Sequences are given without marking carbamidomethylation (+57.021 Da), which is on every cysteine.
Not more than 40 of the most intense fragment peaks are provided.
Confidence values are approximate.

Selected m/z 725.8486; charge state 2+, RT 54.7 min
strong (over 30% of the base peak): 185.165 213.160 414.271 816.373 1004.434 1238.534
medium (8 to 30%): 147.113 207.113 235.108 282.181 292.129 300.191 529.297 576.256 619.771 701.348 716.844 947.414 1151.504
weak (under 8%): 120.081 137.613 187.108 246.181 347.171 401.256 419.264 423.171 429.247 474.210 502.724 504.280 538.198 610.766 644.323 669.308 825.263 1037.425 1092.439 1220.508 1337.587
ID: LVSFGMDGDDPAVK (0.99)
Elemental formula: C63H99N15O22S
Calculated mass: 1449.6810 Da
Explained intensity: 95%
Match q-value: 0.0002
Source protein: Pre-mRNA-splicing factor ATP-dependent RNA helicase-like protein cdc28 (cdc28, Q10752)
Protein positions: 43-56
Precursor neutral mass: 1449.683 Da
Fragment matches:
| m/z | ion |
|---|---|
| 1238.534 | y12 |
| 185.165 | a2 |
| 1004.434 | y10 |
| 213.160 | b2 |
| 414.271 | y4 |
| 816.373 | y8 |
| 1151.504 | y11 |
| 207.113 | internal-SF-CO |
| 300.191 | b3 |
| 947.414 | y9 |
| 619.771 | y12++ |
| 701.348 | y7 |
| 576.256 | y11++ |
| 235.108 | internal-SF |
| 292.129 | internal-SFG |
| 282.181 | b3-H2O |
| 529.297 | y5 |
| 716.844 | p-H2O++ |
| 147.113 | y1 |
| 429.247 | b4-H2O |
| 610.766 | y12-H2O++ |
| 120.081 | immonium F |
| 1037.425 | b10 |
| 504.280 | b5 |
| 669.308 | y13++ |
| 644.323 | y6 |
| 423.171 | internal-SFGM |
| 187.108 | internal-VS |
| 246.181 | y2 |
| 474.210 | y9++ |
| 502.724 | y10++ |

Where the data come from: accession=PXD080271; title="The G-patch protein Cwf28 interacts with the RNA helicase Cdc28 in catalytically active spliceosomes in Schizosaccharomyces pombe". Taxon: Schizosaccharomyces pombe. Experimental condition: strain: h- cwf28-TAP::KanMX4; genotype: Cwf28 C-terminally TAP-tagged; material: tandem affinity purification eluate from cells; treatment: bait: Cwf28-TAP; medium: YE + 5S, 32 °C; extract: tandem affinity purification, tryptic digest. Digestion of the proteins employed trypsin. Acquisition details: instrument LTQ Orbitrap Elite, fragmentation HCD.